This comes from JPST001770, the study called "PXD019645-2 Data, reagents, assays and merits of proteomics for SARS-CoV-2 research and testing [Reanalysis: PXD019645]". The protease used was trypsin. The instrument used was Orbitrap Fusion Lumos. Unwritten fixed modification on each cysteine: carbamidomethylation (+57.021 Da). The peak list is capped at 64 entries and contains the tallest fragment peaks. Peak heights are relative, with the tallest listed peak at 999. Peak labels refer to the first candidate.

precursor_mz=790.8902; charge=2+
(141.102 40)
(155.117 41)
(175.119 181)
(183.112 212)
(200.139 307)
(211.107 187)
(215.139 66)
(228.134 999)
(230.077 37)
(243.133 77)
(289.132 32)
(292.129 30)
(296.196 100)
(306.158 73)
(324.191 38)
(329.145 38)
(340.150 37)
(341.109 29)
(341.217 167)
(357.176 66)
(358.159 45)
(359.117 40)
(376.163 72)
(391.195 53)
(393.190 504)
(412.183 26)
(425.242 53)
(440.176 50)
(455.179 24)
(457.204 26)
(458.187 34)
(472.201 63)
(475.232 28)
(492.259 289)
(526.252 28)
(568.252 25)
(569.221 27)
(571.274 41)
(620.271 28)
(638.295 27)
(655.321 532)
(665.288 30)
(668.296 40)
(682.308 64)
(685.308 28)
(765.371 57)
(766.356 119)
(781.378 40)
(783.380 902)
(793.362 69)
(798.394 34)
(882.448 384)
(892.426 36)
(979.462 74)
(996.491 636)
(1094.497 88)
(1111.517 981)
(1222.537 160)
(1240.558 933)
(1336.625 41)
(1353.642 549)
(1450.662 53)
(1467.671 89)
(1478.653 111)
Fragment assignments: 175.119 y1 +R; 306.158 y2 +M; 393.190 y3 +S; 492.259 y4 +V; 655.321 y5 +Y; 783.380 y6 +Q; 882.448 y7 +V; 996.491 y8 +N; 1111.517 y9 +D; 1240.558 y10 +E; 1353.642 y11 +L; 228.134 b2 +IN; 341.217 b3 +L; 798.394 b7; 289.132 y2-NH3; 376.163 y3-NH3; 475.232 y4-NH3; 638.295 y5-NH3; 765.371 y6-H2O; 766.356 y6-NH3; 979.462 y8-NH3; 1094.497 y9-NH3; 1222.537 y10-H2O; 1336.625 y11-NH3; 1450.662 y12-NH3; 211.107 b2-NH3; 324.191 b3-NH3; 682.308 b6-NH3; 781.378 b7-NH3; 200.139 a2; 215.139 int. LE-CO; 230.077 int. DN; 243.133 int. LE; 292.129 int. QY; 329.145 int. DNV; 340.150 int. LED-H2O; 341.109 int. EDN-H2O; 357.176 int. NLE; 358.159 int. LED; 359.117 int. EDN; 391.195 int. VQY; 457.204 int. DNVQ; 458.187 int. EDNV; 472.201 int. NLED
Match: INLEDNVQYVSMR, firm
Modified residues: none | Chemical formula: C67H109N19O23S | Precursor error: -0.4 ppm | Intensity explained: 89% | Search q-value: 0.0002 | Observed mass: 1579.766 Da | Order not shown by the fragments: I1-N2